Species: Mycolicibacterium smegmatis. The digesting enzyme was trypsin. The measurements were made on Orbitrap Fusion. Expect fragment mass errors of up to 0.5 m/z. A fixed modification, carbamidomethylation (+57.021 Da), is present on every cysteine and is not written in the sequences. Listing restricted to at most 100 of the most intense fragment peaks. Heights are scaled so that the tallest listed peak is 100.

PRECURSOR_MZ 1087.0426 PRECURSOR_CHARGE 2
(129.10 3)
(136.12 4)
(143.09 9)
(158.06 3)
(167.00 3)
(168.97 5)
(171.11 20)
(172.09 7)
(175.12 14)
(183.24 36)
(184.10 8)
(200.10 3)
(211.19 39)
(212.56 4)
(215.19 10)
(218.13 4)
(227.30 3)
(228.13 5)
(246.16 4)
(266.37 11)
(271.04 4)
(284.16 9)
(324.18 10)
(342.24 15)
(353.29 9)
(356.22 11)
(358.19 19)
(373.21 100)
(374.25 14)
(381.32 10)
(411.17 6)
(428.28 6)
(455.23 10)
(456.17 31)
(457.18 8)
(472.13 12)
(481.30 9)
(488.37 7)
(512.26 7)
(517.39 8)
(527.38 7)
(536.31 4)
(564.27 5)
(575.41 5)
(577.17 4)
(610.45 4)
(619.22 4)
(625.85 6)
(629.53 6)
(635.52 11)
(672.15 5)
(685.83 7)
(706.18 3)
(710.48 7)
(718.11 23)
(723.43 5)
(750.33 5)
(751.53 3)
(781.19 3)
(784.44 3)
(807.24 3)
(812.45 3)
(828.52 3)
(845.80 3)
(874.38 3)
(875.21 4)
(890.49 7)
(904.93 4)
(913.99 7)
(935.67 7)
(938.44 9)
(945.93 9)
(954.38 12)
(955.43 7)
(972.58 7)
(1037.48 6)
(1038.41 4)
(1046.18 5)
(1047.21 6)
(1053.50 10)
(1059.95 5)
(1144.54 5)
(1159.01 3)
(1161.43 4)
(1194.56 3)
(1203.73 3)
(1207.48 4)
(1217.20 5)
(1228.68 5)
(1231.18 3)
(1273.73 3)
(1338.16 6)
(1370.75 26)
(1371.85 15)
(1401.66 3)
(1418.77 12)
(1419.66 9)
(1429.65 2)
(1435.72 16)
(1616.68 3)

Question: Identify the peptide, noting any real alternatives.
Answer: {"AVLPIM(ox)NPGGGIVGMDFDPTR": "confident, 98%"}

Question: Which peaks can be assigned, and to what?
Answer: {"y1": 175.12, "y3": 373.21, "y4": 488.37, "y5": 635.52, "y6": 750.33, "y8": 938.44, "y9": 1037.48, "y14": 1418.77, "y18++": 945.93, "b2": 171.11, "b3": 284.16, "b4": 381.32, "y1-NH3": 158.06, "y3-NH3": 356.22, "y14-NH3": 1401.66, "a2": 143.09, "a4": 353.29, "y3 isotope": 374.25, "y9 isotope": 1038.41, "y14 isotope": 1419.66}

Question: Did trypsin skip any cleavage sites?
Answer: Zero.

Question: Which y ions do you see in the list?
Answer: y1, y3, y4, y5, y6, y8, y9, y14 and y18.

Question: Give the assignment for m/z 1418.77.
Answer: The identity of the m/z 1418.77 peak is y14: the last 14 residues (PGGGIVGMDFDPTR), charge 1+.

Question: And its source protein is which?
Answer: Enoyl-[acyl-carrier-protein] reductase [NADH] (inhA, P42829), residues 133 to 153.